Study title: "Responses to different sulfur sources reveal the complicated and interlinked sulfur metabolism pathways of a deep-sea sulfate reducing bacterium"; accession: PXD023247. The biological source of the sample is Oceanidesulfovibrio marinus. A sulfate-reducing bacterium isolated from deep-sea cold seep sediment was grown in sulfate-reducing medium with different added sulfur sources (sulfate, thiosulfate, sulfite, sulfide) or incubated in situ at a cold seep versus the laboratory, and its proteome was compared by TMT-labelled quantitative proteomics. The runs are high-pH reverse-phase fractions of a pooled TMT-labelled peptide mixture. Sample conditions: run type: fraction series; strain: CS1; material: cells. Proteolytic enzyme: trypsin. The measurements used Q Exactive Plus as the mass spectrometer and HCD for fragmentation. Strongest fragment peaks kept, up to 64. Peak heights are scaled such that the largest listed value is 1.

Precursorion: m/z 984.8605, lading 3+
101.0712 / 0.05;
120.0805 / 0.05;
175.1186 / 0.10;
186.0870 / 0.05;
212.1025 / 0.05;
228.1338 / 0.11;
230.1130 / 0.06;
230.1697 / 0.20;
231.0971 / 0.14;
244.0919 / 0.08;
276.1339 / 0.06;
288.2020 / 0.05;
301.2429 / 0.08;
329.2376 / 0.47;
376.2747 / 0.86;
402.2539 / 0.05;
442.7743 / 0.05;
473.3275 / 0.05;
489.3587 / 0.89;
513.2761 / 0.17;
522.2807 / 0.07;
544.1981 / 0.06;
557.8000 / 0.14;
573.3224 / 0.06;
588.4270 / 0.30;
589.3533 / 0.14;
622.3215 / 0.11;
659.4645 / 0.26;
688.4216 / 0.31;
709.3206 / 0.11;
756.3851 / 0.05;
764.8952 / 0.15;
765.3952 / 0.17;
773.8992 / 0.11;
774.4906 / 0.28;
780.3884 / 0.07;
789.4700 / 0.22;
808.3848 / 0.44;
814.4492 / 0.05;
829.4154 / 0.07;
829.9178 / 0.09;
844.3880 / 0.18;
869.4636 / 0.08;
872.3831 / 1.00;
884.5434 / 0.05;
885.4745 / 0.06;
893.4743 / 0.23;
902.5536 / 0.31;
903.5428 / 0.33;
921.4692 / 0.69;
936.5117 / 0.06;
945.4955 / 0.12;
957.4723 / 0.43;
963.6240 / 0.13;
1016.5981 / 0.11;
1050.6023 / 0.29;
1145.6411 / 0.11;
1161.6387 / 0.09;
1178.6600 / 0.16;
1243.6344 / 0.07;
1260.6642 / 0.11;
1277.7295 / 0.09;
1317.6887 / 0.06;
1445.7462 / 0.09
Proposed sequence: (tmt)-VPYVTINEDGQTEVQFEDAVLK(tmt) (confidence 0.99)
Mods: a TMT 6/10/11-plex tag on the N-terminus and a TMT 6/10/11-plex tag on K22
Formula: C127[13C]8H212N28[15N]2O43
Mass error: +2.1 ppm
Bonds covered: 18 of 21
Protein match: Type IV pilus secretin PilQ (pilQ, A0A6P1ZIH4)
Protein positions: 395-416
Order not fixed by the main ion series: P2-Y3, T12-E13, F16-E17
What each peak is: 376.27 (y1); 489.36 (y2); 588.43 (y3); 659.46 (y4); 774.49 (y5); 1050.60 (y7); 1178.66 (y8); 1277.73 (y9); 329.24 (b1); 589.35 (b3); 688.42 (b4); 789.47 (b5); 902.55 (b6); 1016.60 (b7); 1145.64 (b8); 1260.66 (b9); 1317.69 (b10); 1445.75 (b11); 1161.64 (y8-NH3); 884.54 (b6-H2O); 1243.63 (b9-NH3); 301.24 (a1); 186.09 (GQ internal); 212.10 (QT-H2O internal); 228.13 (IN internal); 230.11 (QT internal); 231.10 (TE internal); 244.09 (NE internal); 276.13 (QF internal); 101.07 (immonium Q); 120.08 (immonium F); 230.17 (intact tag)